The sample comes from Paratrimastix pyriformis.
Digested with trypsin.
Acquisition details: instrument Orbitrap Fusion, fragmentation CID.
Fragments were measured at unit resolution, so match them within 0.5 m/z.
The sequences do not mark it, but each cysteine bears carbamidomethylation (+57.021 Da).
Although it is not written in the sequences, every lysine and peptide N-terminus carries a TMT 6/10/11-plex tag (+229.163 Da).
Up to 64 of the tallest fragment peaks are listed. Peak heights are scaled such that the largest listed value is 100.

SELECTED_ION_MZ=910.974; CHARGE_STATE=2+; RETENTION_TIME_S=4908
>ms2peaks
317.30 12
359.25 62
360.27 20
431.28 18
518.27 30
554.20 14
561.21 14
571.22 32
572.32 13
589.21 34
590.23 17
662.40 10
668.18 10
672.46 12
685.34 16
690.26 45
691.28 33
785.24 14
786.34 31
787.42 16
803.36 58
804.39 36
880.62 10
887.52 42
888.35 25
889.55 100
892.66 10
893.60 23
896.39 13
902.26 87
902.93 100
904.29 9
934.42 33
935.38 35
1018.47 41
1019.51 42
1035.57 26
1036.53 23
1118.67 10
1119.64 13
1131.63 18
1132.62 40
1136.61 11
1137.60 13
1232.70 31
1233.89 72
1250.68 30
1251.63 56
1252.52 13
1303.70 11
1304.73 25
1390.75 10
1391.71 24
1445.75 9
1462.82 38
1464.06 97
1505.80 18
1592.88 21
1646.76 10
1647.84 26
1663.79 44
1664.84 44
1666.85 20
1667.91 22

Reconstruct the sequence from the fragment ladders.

The precursor ion (m/z 910.974, charge 2+) has a neutral mass of 1819.933 Da.

y ladder, read from the C-terminal end, beginning with water plus a proton (19.018):
y? 359.25: +340.23 = a stretch of undetermined residues
y? 571.22: +211.97 = perhaps D + P, or L/I + V (order unknown)
y? 685.34: +114.12 = N
y? 786.34: +101.00 = T
y? 887.52: +101.18 = T
y? 1018.47: +130.95 = M
y? 1131.63: +113.16 = L/I
y? 1232.70: +101.07 = T
y? 1303.70: +71.00 = A
y? 1390.75: +87.05 = S
From the final y ion to the full peptide (MH+): 430.19 = perhaps N + S, after taking off the terminal +229.16 (order unknown)

b series from the N-terminal end, starting value H+ (1.007):
b1 317.30: +316.29 = S with the terminal +229.16
b2 431.28: +113.98 = N
b3 518.27: +86.99 = S
b4 589.21: +70.94 = A
b5 690.26: +101.05 = T
b6 803.36: +113.10 = L/I
b7 934.42: +131.06 = M
b8 1035.57: +101.15 = T
b9 1136.61: +101.04 = T
b10 1250.68: +114.07 = N
b12 1462.82: +212.14 = perhaps D + P, or L/I + V (order unknown)
b14 1646.76: +183.94 = perhaps A + L/I, or P + S (order unknown)
Mass difference, last b ion to MH+ minus H2O: 156.17 = R

Sequence with mass gaps: SNSATLMTTN(212.14 Da)(183.94 Da)R. Each L may be isoleucine.

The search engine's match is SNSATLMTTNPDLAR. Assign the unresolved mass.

PD accounts for the 212.14 gap (calc. 212.080).
LA accounts for the 183.94 gap (calc. 184.121).
Its calculated mass is 1819.930 Da, and the precursor gives 1819.933.

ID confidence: high, 99%
Matched peaks: 317.30 b1, 359.25 y3, 360.27 y3 13C, 431.28 b2, 518.27 b3, 554.20 y5-NH3, 561.21 a4, 571.22 y5, 589.21 b4, 590.23 b4 13C, 662.40 a5, 672.46 b5-H2O, 685.34 y6, 690.26 b5, 785.24 b6-H2O, 786.34 y7, 787.42 y7 13C, 803.36 b6, 804.39 b6 13C, 887.52 y8, 888.35 y8 13C, 902.26 precursor-H2O^2+, 902.93 precursor-NH3^2+, 934.42 b7, 1018.47 y9, 1035.57 b8, 1118.67 b9-H2O, 1119.64 b9-NH3, 1131.63 y10, 1136.61 b9, 1232.70 y11, 1250.68 b10, 1303.70 y12, 1390.75 y13, 1445.75 b12-NH3, 1462.82 b12, 1646.76 b14